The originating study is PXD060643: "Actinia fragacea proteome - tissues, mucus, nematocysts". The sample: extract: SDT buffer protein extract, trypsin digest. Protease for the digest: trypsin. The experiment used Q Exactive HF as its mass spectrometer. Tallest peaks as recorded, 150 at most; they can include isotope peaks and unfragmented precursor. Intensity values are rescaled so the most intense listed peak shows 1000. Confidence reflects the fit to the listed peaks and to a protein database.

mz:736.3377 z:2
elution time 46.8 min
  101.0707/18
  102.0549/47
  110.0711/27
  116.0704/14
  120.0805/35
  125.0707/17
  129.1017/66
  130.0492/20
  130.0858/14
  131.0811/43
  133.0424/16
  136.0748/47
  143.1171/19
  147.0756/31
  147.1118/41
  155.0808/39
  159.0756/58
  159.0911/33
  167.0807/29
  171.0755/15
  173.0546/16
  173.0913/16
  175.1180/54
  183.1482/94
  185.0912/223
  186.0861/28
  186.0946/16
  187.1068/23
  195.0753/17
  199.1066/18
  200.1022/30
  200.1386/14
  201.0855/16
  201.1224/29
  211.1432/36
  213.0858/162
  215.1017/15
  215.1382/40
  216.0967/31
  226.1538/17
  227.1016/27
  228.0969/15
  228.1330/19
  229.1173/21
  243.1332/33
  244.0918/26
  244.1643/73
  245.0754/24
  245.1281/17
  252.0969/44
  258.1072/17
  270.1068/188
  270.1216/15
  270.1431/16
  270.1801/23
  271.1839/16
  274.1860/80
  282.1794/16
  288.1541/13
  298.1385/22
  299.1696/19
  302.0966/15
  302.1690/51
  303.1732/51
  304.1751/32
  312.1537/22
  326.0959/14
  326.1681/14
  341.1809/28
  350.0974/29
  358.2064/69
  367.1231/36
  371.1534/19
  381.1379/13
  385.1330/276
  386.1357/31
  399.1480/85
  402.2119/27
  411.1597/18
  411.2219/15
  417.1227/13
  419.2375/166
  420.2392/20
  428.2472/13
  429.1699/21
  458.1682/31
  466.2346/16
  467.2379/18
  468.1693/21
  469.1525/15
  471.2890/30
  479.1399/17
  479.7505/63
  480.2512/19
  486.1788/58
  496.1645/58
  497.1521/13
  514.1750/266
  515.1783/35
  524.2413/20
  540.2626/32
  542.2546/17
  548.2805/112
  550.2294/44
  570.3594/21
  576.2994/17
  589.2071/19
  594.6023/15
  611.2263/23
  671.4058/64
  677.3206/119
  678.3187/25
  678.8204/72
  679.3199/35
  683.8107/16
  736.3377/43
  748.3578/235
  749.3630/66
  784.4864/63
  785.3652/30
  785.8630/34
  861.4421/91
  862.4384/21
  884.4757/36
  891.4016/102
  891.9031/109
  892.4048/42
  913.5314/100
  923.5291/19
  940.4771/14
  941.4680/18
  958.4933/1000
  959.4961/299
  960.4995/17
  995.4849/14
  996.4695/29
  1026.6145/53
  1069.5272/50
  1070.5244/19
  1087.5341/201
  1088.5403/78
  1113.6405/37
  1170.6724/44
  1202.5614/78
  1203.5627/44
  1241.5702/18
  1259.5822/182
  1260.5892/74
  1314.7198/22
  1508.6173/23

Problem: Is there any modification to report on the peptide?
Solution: No.

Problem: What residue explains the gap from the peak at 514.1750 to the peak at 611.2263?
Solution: gap=97.0513; residue=proline (P); residue mass=97.0528

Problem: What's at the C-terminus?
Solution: R (arginine).

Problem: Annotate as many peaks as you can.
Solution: 175.1180 [y(1)] | 419.2375 [y(3)] | 548.2805 [y(4)] | 677.3206 [y(5)] | 748.3578 [y(6)] | 861.4421 [y(7)] | 958.4933 [y(8)] | 479.7505 [y(8)^2] | 1087.5341 [y(9)] | 1202.5614 [y(10)] | 1259.5822 [y(11)] | 678.8204 [y(12)^2] | 213.0858 [b(2)] | 270.1068 [b(3)] | 385.1330 [b(4)] | 514.1750 [b(5)] | 611.2263 [b(6)] | 304.1751 [y(2)-H2O] | 402.2119 [y(3)-NH3] | 940.4771 [y(8)-H2O] | 941.4680 [y(8)-NH3] | 1069.5272 [y(9)-H2O] | 1241.5702 [y(11)-H2O] | 195.0753 [b(2)-H2O] | 252.0969 [b(3)-H2O] | 367.1231 [b(4)-H2O] | 496.1645 [b(5)-H2O] | 185.0912 [a(2)] | 486.1788 [a(5)] | 736.3377 [precursor^2] | 155.0808 [internal PG] | 173.0546 [internal GD] | 173.0913 [internal AE-CO] | 183.1482 [internal PI-CO] | 199.1066 [internal EP-CO] | 201.0855 [internal AE] | 211.1432 [internal PI] | 227.1016 [internal EP] | 245.0754 [internal DE] | 245.1281 [internal PF] | 282.1794 [internal PIA] | 302.0966 [internal GDE] | 399.1480 [internal PGDE] | 411.2219 [internal EPIA] | 540.2626 [internal PIAEE] | 102.0549 [E immonium] | 120.0805 [F immonium] | 186.0946 [a(2) M+1] | 386.1357 [b(4) M+1] | 420.2392 [y(3) M+1] | 480.2512 [y(8)^2 M+1] | 515.1783 [b(5) M+1] | 678.3187 [y(5) M+1] | 679.3199 [y(12)^2 M+1] | 749.3630 [y(6) M+1] | 862.4384 [y(7) M+1] | 959.4961 [y(8) M+1] | 960.4995 [y(8) M+2] | 1070.5244 [y(9)-H2O M+1] | 1088.5403 [y(9) M+1] | 1203.5627 [y(10) M+1] | 1260.5892 [y(11) M+1]

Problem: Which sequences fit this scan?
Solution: DPGDEPIAEEPFR (confidence 99%)

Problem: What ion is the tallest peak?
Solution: The identity of the m/z 958.4933 peak is y(8): the last 8 residues (PIAEEPFR), charge 1+.

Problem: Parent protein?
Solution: Mitogen-activated protein kinase (LOC116289672, A0A6P8H7T1, Actinia tenebrosa), residues 318 to 330.

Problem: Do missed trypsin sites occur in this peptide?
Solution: It has none.

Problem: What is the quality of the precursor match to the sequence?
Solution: Expected m/z 736.3386; deviation -1.3 ppm.